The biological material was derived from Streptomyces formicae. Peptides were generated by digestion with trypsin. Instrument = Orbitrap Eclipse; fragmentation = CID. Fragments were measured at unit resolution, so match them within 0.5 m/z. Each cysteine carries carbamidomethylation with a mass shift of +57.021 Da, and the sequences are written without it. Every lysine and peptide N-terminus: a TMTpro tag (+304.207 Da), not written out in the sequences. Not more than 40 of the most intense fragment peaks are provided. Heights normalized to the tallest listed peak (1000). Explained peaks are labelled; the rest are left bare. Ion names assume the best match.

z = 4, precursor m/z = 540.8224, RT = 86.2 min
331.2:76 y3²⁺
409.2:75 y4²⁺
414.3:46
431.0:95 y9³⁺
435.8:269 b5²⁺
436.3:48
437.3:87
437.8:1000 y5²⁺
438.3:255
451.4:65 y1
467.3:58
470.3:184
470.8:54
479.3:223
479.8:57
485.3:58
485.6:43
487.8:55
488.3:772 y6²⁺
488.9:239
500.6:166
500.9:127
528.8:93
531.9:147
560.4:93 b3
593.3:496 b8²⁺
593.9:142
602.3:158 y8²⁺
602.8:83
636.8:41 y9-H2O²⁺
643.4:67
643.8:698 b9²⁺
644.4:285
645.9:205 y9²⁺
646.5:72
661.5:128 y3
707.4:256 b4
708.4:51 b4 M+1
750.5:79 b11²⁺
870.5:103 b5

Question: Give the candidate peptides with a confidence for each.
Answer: LAAFYSEVTGRPIK 99%

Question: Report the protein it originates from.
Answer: Glyoxalase-like domain-containing protein (KY5_7568, A0A291QM45), residues 17 to 30.